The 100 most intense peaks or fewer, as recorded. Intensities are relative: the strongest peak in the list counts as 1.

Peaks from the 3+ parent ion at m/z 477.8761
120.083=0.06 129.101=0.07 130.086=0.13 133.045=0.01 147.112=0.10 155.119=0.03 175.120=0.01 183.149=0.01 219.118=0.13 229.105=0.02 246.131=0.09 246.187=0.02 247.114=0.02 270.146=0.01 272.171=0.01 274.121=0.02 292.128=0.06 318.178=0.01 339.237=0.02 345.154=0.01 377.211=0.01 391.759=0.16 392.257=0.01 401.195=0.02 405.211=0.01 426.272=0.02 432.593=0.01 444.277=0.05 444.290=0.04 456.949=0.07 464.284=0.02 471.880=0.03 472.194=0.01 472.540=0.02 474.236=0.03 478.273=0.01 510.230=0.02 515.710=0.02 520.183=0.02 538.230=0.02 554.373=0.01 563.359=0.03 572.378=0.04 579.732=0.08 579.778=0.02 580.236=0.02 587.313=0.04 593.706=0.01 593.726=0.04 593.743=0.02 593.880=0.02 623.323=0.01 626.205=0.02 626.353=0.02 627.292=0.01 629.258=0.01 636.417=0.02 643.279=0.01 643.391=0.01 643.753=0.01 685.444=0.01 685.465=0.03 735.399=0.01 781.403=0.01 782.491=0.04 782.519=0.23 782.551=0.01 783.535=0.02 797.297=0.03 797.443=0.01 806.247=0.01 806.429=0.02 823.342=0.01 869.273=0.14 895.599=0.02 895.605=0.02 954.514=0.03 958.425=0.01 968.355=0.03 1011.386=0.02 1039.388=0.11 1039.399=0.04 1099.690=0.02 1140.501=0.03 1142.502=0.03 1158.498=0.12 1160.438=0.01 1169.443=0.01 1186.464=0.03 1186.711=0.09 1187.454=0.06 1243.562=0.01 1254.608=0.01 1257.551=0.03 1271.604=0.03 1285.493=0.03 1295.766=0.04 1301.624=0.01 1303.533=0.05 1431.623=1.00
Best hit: C[Carbamidomethyl]LAENAGDVAFVK + a potassium ion in place of a proton (+37.956 Da) (site open)
Certainty: strong, 90%
Neutral mass: 1430.606 Da
Ion assignments:
mz,ion
147.112,y1
464.284,y4
563.359,y5
735.399,y7
806.429,y8
1158.498,y11
1271.604,y12
274.121,b2
345.154,b3
626.205,b5
869.273,b8
968.355,b9
1039.388,b10
1186.464,b11
129.101,y1-H2O
130.086,y1-NH3
1140.501,y11-H2O
627.292,y12-H2O++
1169.443,b11-NH3
133.045,a1
246.131,a2
471.880,p-H2O+++
1431.623,p
318.178,internal-VAF
120.083,F immonium

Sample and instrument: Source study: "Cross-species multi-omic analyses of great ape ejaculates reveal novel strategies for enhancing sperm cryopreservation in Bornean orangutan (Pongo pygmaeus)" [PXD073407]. Species in the dataset: Pan troglodytes and Pongo pygmaeus. Experimental condition: material: seminal plasma. Proteolysis: trypsin. Mass spectrometer: Orbitrap Fusion.